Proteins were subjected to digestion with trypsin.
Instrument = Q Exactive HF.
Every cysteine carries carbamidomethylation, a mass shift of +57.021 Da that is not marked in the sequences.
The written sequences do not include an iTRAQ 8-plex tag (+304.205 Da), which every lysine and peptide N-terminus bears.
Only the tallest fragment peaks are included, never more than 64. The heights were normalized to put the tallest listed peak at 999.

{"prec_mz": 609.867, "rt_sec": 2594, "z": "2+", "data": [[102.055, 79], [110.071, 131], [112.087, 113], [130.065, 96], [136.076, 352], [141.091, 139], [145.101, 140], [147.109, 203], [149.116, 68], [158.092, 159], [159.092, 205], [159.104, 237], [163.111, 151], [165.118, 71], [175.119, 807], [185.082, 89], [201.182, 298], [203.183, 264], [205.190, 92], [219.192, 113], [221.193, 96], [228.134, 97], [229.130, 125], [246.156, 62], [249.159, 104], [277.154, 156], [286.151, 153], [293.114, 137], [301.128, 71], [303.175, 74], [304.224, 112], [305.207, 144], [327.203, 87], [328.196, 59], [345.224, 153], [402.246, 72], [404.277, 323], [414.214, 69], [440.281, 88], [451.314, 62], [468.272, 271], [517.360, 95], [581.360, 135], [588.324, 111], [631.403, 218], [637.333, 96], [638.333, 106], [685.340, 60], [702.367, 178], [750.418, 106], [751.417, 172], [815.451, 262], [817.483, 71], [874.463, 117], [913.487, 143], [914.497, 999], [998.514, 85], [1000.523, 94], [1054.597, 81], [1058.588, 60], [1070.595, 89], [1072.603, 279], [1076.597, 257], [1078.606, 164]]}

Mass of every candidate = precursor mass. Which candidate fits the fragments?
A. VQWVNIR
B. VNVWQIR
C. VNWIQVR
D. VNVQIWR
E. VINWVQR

(E)
b and y ions with a match: 5 for A, 3 for B, 5 for C, 3 for D and 10 for E.

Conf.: 99%
Fragment annotation: y1 (175.119), y2 (303.175), y3 (402.246), y4 (588.324), y5 (702.367), y6 (815.451), b1 (404.277), b2 (517.360), b3 (631.403), b4 (817.483), y1-NH3 (158.092), y2-NH3 (286.151), y5-NH3 (685.340), int(INW) (414.214), imm(R-NH3) (112.087), imm(W) (159.092)